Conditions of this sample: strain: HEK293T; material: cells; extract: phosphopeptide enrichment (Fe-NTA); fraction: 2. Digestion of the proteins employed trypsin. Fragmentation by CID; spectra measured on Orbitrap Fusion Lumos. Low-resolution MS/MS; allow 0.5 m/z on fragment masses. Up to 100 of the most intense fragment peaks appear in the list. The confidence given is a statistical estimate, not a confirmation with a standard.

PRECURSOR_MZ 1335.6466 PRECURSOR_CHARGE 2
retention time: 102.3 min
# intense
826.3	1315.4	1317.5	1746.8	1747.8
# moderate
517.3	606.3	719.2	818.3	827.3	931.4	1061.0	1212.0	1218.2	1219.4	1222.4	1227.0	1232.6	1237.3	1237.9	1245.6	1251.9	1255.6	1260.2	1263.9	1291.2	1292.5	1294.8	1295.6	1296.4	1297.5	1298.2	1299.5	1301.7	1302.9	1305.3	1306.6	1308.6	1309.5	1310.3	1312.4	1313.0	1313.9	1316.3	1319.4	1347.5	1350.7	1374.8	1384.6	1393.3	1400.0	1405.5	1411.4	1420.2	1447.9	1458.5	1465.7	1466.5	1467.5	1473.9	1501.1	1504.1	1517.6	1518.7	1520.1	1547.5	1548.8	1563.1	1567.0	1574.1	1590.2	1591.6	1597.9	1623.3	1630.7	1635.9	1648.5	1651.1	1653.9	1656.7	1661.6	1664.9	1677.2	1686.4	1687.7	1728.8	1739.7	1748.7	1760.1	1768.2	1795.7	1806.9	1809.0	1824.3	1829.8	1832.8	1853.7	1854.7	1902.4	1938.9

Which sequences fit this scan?
(tmt)-SEAPET(ph)PMEEEAELVLTEK(tmt) (fairly high)

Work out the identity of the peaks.
606.3 -> y3 | 719.2 -> y4 | 818.3 -> y5 | 931.4 -> y6 | 1518.7 -> y11 | 1746.8 -> y13 | 517.3 -> b3 | 1739.7 -> b13 | 1728.8 -> y13-H2O | 1829.8 -> y14-H3PO4 | 826.3 -> b6-H3PO4 | 827.3 -> b6-H3PO4 M+1 | 1747.8 -> y13 M+1